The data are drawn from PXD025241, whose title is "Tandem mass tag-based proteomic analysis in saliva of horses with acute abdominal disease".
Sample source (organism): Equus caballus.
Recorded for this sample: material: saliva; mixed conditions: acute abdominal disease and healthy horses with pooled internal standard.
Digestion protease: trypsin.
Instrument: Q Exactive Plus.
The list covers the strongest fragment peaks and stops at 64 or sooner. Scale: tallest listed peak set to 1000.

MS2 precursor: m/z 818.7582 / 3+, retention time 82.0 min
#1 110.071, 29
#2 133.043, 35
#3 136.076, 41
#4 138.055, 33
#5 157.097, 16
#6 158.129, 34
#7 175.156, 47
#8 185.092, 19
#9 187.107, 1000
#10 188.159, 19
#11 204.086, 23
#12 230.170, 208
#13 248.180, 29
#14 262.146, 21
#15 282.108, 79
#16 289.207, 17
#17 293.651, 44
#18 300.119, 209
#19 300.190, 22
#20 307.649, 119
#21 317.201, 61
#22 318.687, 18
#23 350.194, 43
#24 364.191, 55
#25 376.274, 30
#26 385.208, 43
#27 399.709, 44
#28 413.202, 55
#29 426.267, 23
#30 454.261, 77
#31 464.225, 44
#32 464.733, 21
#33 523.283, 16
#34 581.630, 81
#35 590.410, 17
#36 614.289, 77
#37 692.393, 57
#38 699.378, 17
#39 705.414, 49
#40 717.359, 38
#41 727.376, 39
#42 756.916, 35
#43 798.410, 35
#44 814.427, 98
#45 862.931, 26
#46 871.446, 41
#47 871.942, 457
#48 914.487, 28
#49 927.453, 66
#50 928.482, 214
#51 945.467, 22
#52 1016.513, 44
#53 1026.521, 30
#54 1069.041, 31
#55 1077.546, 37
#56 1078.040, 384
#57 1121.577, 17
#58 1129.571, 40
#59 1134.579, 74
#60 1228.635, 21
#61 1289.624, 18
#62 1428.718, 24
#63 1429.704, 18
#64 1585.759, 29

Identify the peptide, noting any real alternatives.
1. [TMT6plex]-SHC[Carbamidomethyl]IAEVK[TMT6plex]EDDLPSDLPA (99%)

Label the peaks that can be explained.
- 187.107: y2
- 300.190: y3
- 317.201: b1
- 454.261: b2
- 614.289: b3
- 307.649: b3++
- 727.376: b4
- 364.191: b4++
- 798.410: b5
- 399.709: b5++
- 927.453: b6
- 464.225: b6++
- 1026.521: b7
- 692.393: b8++
- 756.916: b9++
- 814.427: b10++
- 871.942: b11++
- 928.482: b12++
- 1078.040: b15++
- 1134.579: b16++
- 862.931: b11-H2O++
- 1069.041: b15-H2O++
- 289.207: a1
- 426.267: a2
- 699.378: a4
- 157.097: int PS-CO
- 185.092: int PS
- 282.108: int PSD-H2O
- 300.119: int PSD
- 413.202: int DLPS
- 717.359: int K[TMT6plex]EDD
- 110.071: imm. H
- 133.043: imm. C(cam)
- 230.170: cleaved tag